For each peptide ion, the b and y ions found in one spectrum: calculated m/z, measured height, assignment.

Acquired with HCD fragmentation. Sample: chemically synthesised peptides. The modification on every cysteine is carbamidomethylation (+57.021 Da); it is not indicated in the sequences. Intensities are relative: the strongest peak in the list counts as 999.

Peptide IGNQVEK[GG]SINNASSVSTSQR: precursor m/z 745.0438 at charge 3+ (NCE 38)
  '851.422': 999 y8
  '578.289': 609 y5
  '764.390': 519 y7
  '922.459': 300 y9
  '677.358': 270 y6
  '1150.545': 250 y11
  '175.119': 190 y1
  '1036.502': 190 y10
  '285.156': 170 b3
  '491.257': 160 y4
  '413.214': 120 b4
  '390.210': 110 y3
  '171.113': 80 b2
  '1350.661': 80 y13
  '303.178': 50 y2
  '512.283': 50 b5
  '641.325': 50 b6
  '1263.629': 40 y12
  '970.495': 30 b8
  '599.315': 20 b10^2
  '883.463': 20 b7

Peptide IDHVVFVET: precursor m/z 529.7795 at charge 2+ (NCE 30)
  '711.382': 999 b6
  '120.066': 882 y1
  '564.314': 563 b5
  '810.451': 510 b7
  '465.246': 436 b4
  '366.177': 351 b3
  '939.493': 213 b8
  '249.108': 159 y2
  '229.118': 138 b2
  '356.195': 21 b6^2
  '405.729': 21 b7^2

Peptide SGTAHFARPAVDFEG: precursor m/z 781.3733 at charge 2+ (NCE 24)
  '743.857': 999 b14^2
  '605.802': 749 b12^2
  '679.336': 440 b13^2
  '1108.542': 330 y10
  '623.304': 300 y11^2
  '828.411': 260 b8
  '961.474': 260 y9
  '454.204': 230 b5
  '548.288': 230 b11^2
  '734.336': 200 y7
  '601.273': 180 b6
  '1245.601': 160 y11
  '672.310': 100 b7
  '890.437': 100 y8
  '1210.596': 100 b12
  '658.823': 90 y12^2
  '709.347': 80 y13^2
  '1095.569': 80 b11
  '205.082': 60 y2
  '246.108': 60 b3
  '352.150': 60 y3
  '498.754': 60 b10^2
  '996.501': 40 b10
  '317.146': 30 b4
  '737.857': 30 y14^2
  '1357.665': 30 b13
  '467.177': 20 y4
  '566.246': 20 y5
  '1316.638': 20 y12

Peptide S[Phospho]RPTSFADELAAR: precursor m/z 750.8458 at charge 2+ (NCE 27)
  '1177.585': 999 y11
  '667.347': 639 y12^2
  '559.320': 559 y5
  '324.107': 460 b2
  '942.372': 170 b8
  '175.119': 150 y1
  '430.277': 140 y4
  '589.296': 110 y11^2
  '745.384': 100 y7
  '979.484': 60 y9
  '1080.532': 40 y10

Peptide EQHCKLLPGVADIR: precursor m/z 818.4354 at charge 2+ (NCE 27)
  '288.203': 999 y2
  '727.410': 879 y7
  '689.885': 669 y12^2
  '909.461': 579 b7
  '840.494': 360 y8
  '1348.668': 310 b12
  '953.578': 300 y9
  '796.377': 280 b6
  '1081.673': 200 y10
  '1241.703': 190 y11
  '395.167': 180 b3
  '753.914': 140 y13^2
  '175.119': 110 y1
  '555.198': 110 b4
  '683.293': 110 b5
  '474.267': 40 y4
  '621.355': 40 y11^2

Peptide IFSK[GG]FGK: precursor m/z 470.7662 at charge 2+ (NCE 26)
  '680.373': 999 y5
  '827.441': 559 y6
  '261.160': 160 b2
  '351.203': 120 y3
  '414.224': 70 y6^2
  '593.341': 70 y4
  '147.113': 40 y1
  '204.134': 40 y2
  '348.192': 10 b3
  '737.398': 10 b5

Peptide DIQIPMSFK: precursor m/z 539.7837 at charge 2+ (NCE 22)
  '609.307': 999 y5
  '850.449': 649 y7
  '357.177': 589 b3
  '722.391': 509 y6
  '229.118': 360 b2
  '425.728': 340 y7^2
  '470.261': 190 b4
  '147.113': 70 y1
  '305.157': 70 y5^2
  '482.270': 20 y8^2
  '512.254': 20 y4
  '294.181': 10 y2

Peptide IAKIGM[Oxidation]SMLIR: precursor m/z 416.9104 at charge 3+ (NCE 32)
  '823.416': 999 y7
  '401.287': 966 y3
  '175.119': 849 y1
  '936.501': 733 y8
  '619.360': 716 y5
  '568.320': 599 y10^2
  '532.801': 516 y9^2
  '288.203': 500 y2
  '313.223': 483 b3
  '532.328': 400 y4
  '185.128': 166 b2
  '766.395': 117 y6
  '717.396': 83 b7
  '426.307': 33 b4
  '468.754': 33 y8^2
  '630.364': 33 b6
  '383.701': 17 y6^2
  '481.264': 17 b9^2
  '483.329': 17 b5
  '848.437': 17 b8

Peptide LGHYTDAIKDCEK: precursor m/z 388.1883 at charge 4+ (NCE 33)
  '551.213': 999 y4
  '679.308': 929 y5
  '436.186': 490 y3
  '147.113': 310 y1
  '308.172': 280 b3
  '340.158': 260 y5^2
  '432.218': 240 y7^2
  '540.255': 170 y9^2
  '621.787': 160 y10^2
  '396.700': 150 y6^2
  '792.392': 150 y6
  '276.155': 140 y2
  '479.554': 130 y12^3
  '489.732': 130 y8^2
  '460.547': 120 y11^3
  '978.456': 100 y8
  '863.429': 90 y7
  '758.347': 80 b7
  '687.310': 50 b6
  '344.158': 40 b6^2
  '1079.504': 40 y9
  '471.235': 30 b4
  '572.283': 30 b5
  '154.589': 20 b3^2
  '227.107': 20 y5^3
  '468.547': 20 b12^3
  '171.113': 10 b2

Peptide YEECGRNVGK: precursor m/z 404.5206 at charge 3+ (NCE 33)
  '204.134': 999 y2
  '395.703': 717 y7^2
  '460.224': 706 y8^2
  '524.746': 686 y9^2
  '790.399': 565 y7
  '630.368': 545 y6
  '147.113': 484 y1
  '293.113': 262 b2
  '303.203': 131 y3
  '315.688': 131 y6^2
  '417.246': 71 y4
  '919.441': 71 y8
  '573.347': 40 y5
  '455.180': 30 b7^2
  '287.177': 20 y5^2
  '909.352': 20 b7
  '795.309': 10 b6